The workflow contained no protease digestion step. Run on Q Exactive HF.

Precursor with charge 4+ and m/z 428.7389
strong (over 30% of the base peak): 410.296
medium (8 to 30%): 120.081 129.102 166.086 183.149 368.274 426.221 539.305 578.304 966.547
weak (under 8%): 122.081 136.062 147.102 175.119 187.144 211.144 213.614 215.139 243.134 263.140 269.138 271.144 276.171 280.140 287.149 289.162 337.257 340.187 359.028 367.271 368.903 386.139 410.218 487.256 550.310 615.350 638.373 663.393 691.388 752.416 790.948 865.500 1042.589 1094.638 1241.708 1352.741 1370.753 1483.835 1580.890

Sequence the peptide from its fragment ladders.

The uncharged mass of the precursor at m/z 428.7389 (4+) is 1710.926 Da.

y series read C-terminus first; origin at water plus a proton (19.018):
y1 175.119: +156.101 = R
y2 289.162: +114.043 = N
y3 426.221: +137.059 = H
y4 539.305: +113.084 = L/I
y5 638.373: +99.068 = V
y6 752.416: +114.043 = N
y7 865.500: +113.084 = L/I
y8 966.547: +101.047 = T
y9 1094.638: +128.091 = K
y10 1241.708: +147.070 = F
y11 1370.753: +129.045 = E
y12 1483.835: +113.082 = L/I
y13 1580.890: +97.055 = P
How far from the last y ion to MH+? 131.04 = M

The matched sequence, MPLEFKTLNVLHNR, has a theoretical mass of 1710.924 Da. The mass differences alone cannot distinguish L from I.

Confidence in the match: secure
Annotated peaks: [(120.081, "imm F"), (426.221, "y3"), (539.305, "y4"), (966.547, "y8"), (752.416, "y6"), (1483.835, "y12"), (1352.741, "y11-H2O"), (1580.890, "y13"), (865.500, "y7"), (1370.753, "y11"), (1241.708, "y10"), (1094.638, "y9"), (638.373, "y5"), (340.187, "internal PLE"), (289.162, "y2"), (175.119, "y1"), (615.350, "internal PLEFK"), (213.614, "y3^2+"), (790.948, "y13^2+"), (487.256, "internal PLEF")]